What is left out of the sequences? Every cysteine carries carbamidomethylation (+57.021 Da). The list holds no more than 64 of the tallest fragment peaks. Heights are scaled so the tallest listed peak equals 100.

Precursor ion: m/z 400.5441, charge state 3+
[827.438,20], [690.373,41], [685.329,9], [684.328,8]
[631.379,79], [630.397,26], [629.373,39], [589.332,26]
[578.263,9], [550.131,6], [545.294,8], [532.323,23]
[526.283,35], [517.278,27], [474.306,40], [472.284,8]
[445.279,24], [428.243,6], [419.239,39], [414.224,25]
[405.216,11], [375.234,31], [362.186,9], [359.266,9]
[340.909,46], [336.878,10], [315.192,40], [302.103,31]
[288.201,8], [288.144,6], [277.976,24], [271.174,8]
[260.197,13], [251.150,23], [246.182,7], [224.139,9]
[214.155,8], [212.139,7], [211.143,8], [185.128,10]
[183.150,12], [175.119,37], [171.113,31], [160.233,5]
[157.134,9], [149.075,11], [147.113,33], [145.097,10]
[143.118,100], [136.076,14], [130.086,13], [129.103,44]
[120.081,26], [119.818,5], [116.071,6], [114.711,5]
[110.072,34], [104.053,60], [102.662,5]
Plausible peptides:
1. MQLHTDVSLR, 99%
PTMs: none
Molecular formula: C50H86N16O16S
Monoisotopic mass: 1198.6128 Da
Precursor error: -2.0 ppm
Explained intensity: 30%
Bonds covered: 7 of 9
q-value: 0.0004
Organism: Liquorilactobacillus hordei
Measured neutral mass: 1198.610 Da
Order not shown by the fragments: M1-L3
Fragment assignments:
[827.438,20] y7, [690.373,41] y6, [685.329,9] unassigned, [684.328,8] unassigned
[631.379,79] unassigned, [630.397,26] unassigned, [629.373,39] unassigned, [589.332,26] y5
[578.263,9] unassigned, [550.131,6] unassigned, [545.294,8] unassigned, [532.323,23] unassigned
[526.283,35] y9-NH3++, [517.278,27] unassigned, [474.306,40] y4, [472.284,8] unassigned
[445.279,24] unassigned, [428.243,6] unassigned, [419.239,39] unassigned, [414.224,25] y7++
[405.216,11] y7-H2O++, [375.234,31] y3, [362.186,9] unassigned, [359.266,9] unassigned
[340.909,46] unassigned, [336.878,10] unassigned, [315.192,40] unassigned, [302.103,31] unassigned
[288.201,8] y2, [288.144,6] unassigned, [277.976,24] unassigned, [271.174,8] y2-NH3
[260.197,13] unassigned, [251.150,23] unassigned, [246.182,7] unassigned, [224.139,9] unassigned
[214.155,8] unassigned, [212.139,7] unassigned, [211.143,8] unassigned, [185.128,10] unassigned
[183.150,12] unassigned, [175.119,37] y1, [171.113,31] unassigned, [160.233,5] unassigned
[157.134,9] unassigned, [149.075,11] unassigned, [147.113,33] unassigned, [145.097,10] unassigned
[143.118,100] unassigned, [136.076,14] unassigned, [130.086,13] unassigned, [129.103,44] unassigned
[120.081,26] unassigned, [119.818,5] unassigned, [116.071,6] unassigned, [114.711,5] unassigned
[110.072,34] H immonium, [104.053,60] M immonium, [102.662,5] unassigned

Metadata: Conditions of this sample: organism: Liquorilactobacillus hordei; strain: TMW 1.1822; material: whole culture cells; treatment: none (single culture); time: 10 hour; medium: water kefir medium. For digestion, trypsin was used. Instrument and fragmentation method: Q Exactive HF, HCD.